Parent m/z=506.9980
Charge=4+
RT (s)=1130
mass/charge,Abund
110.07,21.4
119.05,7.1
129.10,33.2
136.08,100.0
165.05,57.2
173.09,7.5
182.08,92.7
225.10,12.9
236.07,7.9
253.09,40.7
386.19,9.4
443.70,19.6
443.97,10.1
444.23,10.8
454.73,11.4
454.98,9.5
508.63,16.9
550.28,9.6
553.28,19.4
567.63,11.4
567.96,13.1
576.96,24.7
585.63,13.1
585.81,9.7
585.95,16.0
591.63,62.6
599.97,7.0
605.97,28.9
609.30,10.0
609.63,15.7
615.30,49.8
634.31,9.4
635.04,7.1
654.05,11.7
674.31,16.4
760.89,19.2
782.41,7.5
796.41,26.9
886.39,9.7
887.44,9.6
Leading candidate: DHGARHPDMKKRVEDAY (fairly confident, 90%)
Calculated monoisotopic mass: 2023.9646 Da
Error: -0.9 ppm
Share of listed intensity explained: 52%
Cleavages seen: 7 of 16
Protein match: T-complex protein 1 subunit zeta (CCT6A, P40227)
Protein's organism: Homo sapiens
Neutral mass: 2023.963 Da
Fragment annotation:
182.08  y1
253.09  b2
674.31  b6
386.19  b7^2+
886.39  b8
443.70  b8^2+
553.28  b14^3+
591.63  b15^3+
615.30  b16^3+
225.10  a2
110.07  H immonium
136.08  Y immonium

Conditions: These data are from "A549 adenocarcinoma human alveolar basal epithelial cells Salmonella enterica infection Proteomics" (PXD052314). Species listed for the study: Escherichia coli and Homo sapiens. A549 cells infected with Salmonella enterica; MAPP proteasome-peptide isolation, proteasome pull-down and whole-cell extract; trypsin digestion for shotgun; label-free LC-MS/MS on Orbitrap Exploris 480. The peptides went into the measurement without being digested by a protease. Mass spectrometer: Orbitrap Exploris 480. Fragmentation method: HCD.